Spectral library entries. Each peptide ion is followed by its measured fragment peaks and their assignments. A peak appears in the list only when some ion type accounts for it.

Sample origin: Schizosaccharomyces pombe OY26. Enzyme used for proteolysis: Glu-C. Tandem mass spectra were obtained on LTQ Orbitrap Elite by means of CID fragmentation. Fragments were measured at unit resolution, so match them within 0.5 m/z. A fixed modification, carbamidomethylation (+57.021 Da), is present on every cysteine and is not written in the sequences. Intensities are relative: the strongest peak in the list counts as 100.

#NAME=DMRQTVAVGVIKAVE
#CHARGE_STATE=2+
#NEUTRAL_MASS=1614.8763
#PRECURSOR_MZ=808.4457
peak_mz	Intensity	Ion
446.2	13	y4
529.6	12	b10++
559.4	11	y5
676.6	66	y13-H2O++ or b13-H2O++
685.6	100	y13++ or b13++
703.3	4	a6
715.4	10	y7
731.3	13	b6
732.4	7	b6 isotope
735.0	27	b14++
751.1	60	y14++
774.4	8	a7
873.5	7	a8
885.5	6	y9
901.5	48	b8
902.5	17	b8 isotope
958.5	18	b9
959.5	10	b9 isotope
1029.6	13	a10
1040.5	5	b10-NH3
1057.6	61	b10
1058.6	25	b10 isotope
1142.7	7	a11
1170.7	58	b11
1171.6	32	b11 isotope
1298.7	6	b12
1299.7	5	b12 isotope
$$$$
Confidence: 0.99